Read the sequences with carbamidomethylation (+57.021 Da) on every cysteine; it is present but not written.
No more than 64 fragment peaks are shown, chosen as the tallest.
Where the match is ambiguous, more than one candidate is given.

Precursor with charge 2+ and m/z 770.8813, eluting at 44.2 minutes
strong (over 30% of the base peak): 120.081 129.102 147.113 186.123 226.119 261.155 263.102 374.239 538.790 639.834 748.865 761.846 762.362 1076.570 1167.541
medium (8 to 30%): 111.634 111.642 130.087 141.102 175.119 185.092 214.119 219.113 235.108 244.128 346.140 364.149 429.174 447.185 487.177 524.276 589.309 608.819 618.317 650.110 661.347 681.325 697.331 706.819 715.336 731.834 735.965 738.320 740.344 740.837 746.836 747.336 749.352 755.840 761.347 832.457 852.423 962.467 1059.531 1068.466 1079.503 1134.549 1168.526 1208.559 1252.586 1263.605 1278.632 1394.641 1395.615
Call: FDTTPNELVQLNK, carrying a sodium ion in place of a proton (+21.982 Da) at an undetermined site
Conf.: 0.90
Taxon: Mus musculus
Neutral mass: 1539.748 Da
Fragment matches: Imm-F at 120.081, y1-H2O at 129.102, y1-NH3 at 130.087, y1 at 147.113, a2 at 235.108, y2-NH3 at 244.128, y2 at 261.155, b2 at 263.102, b3-H2O at 346.140, b3 at 364.149, y3 at 374.239, b4-H2O at 447.185, y9++ at 538.790, y10++ at 589.309, y11++ at 639.834, parent-NH3++ at 762.362, y9-NH3 at 1059.531, y9 at 1076.570, b12 at 1394.641

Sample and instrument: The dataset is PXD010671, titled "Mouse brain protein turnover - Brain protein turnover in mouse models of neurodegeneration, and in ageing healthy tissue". Species sampled: Mus musculus. The study combines metabolic labelling of live mice with heavy lysine (K6) and proteomic profiling to measure protein turnover and abundance in brain and spinal cord. Mouse models of neurodegeneration (TgCRND8, App NL-F knockin, SOD1-G93A) at presymptomatic and symptomatic ages are compared with age-matched wild-type mice, and ageing wild-type mice are also compared. Conditions of this sample: medium: heavy lysine (13C6-lysine) diet. Protease: trypsin. Acquired on Q Exactive with HCD.